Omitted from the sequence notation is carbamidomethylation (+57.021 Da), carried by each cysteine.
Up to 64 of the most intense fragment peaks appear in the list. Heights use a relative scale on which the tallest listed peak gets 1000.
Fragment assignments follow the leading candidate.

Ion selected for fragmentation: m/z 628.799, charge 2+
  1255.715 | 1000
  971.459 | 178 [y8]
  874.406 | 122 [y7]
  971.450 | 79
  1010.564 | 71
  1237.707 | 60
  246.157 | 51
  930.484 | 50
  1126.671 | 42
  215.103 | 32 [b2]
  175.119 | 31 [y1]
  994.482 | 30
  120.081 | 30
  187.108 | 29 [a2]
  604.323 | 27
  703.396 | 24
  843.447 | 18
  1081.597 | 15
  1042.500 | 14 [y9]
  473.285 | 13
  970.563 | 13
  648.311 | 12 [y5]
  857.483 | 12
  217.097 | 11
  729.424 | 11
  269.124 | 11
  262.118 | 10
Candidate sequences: {"DVAPPESAWER": "99%"}
PTMs: none
Chemical formula: C55H81N15O19
Monoisotopic mass: 1255.5833 Da
Share of listed intensity explained: 21%
Cleavages seen: 5 of 10

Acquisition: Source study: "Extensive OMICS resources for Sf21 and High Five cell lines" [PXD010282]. Species in the dataset: Spodoptera frugiperda and Trichoplusia ni. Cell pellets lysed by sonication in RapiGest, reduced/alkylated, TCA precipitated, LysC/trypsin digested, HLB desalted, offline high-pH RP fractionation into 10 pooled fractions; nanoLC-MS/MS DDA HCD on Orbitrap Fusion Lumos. Sample details: strain: High Five; material: cells; extract: tryptic peptides, high pH reversed-phase prefractionated; method: MaxQuant Andromeda peak list, HCD FTMS. The digesting enzyme was trypsin. Charge deconvolution was applied to those fragments whose charge was readable.